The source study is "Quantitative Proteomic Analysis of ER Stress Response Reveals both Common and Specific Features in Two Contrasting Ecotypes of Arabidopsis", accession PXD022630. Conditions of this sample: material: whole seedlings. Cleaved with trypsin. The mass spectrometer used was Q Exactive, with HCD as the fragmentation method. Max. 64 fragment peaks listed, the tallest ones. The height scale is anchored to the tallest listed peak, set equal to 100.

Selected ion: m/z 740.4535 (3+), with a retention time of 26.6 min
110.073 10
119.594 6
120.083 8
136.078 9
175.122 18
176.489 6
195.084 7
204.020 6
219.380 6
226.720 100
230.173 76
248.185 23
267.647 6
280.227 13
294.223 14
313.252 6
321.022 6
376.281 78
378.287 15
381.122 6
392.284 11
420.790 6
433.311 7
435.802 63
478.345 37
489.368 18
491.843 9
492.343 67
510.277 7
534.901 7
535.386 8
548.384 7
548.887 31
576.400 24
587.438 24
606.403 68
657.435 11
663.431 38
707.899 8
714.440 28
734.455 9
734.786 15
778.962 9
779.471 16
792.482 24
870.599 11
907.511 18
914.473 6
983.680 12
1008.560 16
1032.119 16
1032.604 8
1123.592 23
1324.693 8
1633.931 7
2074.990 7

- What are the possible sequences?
  (tmt)-K(tmt)PVSLIDTDESSIK(tmt) [confident]

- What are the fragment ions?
  tag ion 230.173
b1++ 294.223
y1+ 376.281
b3++ 392.284
b4++ 435.802
y2+ 489.368
b5++ 492.343
b6++ 548.887
y3+ 576.400
b1+ 587.438
b7++ 606.403
y4+ 663.431
b9++ 714.440
precursor-H2O+++ 734.455
precursor-NH3+++ 734.786
b10++ 778.962
b10++ isotope 779.471
y5+ 792.482
b4+ 870.599
y6+ 907.511
b5+ 983.680
y7+ 1008.560
y8+ 1123.592

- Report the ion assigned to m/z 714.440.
  The identity of the m/z 714.440 peak is b9++: the first 9 residues (KPVSLIDTD), charge 2+.

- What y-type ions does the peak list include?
  y1, y2, y3, y4, y5, y6, y7 and y8.

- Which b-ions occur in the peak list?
  b1, b3, b4, b5, b6, b7, b9 and b10.